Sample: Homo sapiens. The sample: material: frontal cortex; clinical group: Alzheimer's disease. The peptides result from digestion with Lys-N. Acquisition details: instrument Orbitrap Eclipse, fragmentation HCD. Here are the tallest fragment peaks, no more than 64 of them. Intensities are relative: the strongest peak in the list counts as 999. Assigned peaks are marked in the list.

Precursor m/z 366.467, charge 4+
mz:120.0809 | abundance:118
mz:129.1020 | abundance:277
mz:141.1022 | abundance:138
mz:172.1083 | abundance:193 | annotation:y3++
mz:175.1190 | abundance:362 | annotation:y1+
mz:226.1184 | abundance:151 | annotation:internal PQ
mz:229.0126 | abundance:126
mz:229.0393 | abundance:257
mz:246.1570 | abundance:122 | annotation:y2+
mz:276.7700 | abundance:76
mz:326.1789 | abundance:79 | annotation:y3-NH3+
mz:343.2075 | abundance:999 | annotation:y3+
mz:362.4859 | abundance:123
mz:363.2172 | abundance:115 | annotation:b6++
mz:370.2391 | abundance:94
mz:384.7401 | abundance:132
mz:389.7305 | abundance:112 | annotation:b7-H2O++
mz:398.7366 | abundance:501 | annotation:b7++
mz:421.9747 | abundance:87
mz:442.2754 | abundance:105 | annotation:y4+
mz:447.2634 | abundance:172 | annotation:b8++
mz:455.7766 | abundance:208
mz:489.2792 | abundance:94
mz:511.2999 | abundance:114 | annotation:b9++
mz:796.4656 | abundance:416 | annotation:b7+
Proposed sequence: KRLETPAPQVPAR
Confidence in the match: 0.85
Not ruled out: KEKSVHAIQVPAR 0.10
More than one sequence is compatible with the scan.
Modifications: none
Calculated mass: 1461.8416 Da
Share of listed intensity explained: 67%
Backbone bonds with an ion: 7 of 12
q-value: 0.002
Protein match: ProSAAS (PCSK1N, Q9UHG2)
Taxon: Homo sapiens
Observed mass: 1461.839 Da
Termini: one end was not made by the enzyme